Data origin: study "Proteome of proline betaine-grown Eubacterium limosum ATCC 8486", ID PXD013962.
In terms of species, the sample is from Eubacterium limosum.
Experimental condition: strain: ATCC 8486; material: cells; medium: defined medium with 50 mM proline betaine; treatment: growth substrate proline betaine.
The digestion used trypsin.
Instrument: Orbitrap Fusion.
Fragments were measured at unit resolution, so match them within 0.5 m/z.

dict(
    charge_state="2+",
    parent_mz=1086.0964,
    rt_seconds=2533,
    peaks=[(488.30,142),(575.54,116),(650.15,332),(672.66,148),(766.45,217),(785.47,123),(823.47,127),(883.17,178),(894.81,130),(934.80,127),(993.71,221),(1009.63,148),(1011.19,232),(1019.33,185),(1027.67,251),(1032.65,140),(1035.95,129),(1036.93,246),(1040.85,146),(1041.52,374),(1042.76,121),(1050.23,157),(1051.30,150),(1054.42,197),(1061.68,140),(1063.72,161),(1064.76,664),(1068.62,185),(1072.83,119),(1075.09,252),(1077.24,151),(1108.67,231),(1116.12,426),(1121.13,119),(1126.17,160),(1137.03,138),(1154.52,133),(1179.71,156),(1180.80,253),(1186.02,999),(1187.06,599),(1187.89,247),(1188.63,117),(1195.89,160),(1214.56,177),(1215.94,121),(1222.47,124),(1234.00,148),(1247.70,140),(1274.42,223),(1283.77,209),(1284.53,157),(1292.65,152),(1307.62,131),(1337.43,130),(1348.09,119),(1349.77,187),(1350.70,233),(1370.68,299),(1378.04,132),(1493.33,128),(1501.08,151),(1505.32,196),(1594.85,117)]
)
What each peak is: y4 = 488.30, y6 +MF = 766.45, y8 +VQ = 993.71, y9 +D = 1108.67, y10 +A = 1179.71, y11 +L = 1292.65, y12 +G = 1349.77, y20++ = 1036.93, b7 = 650.15, b12 = 1063.72, p-H2O++ = 1077.24
Rank 1: VAGPLIVATGLADVQMFDVVR (prob. 0.99)
Elemental formula: C98H163N25O28S
Mass error: -1.7 ppm
Share of listed intensity explained: 17%
Bonds covered: 9 of 20
Stretches of unproven order: A2-V7, A8-T9, V14-Q15, M16-F17, D18-R21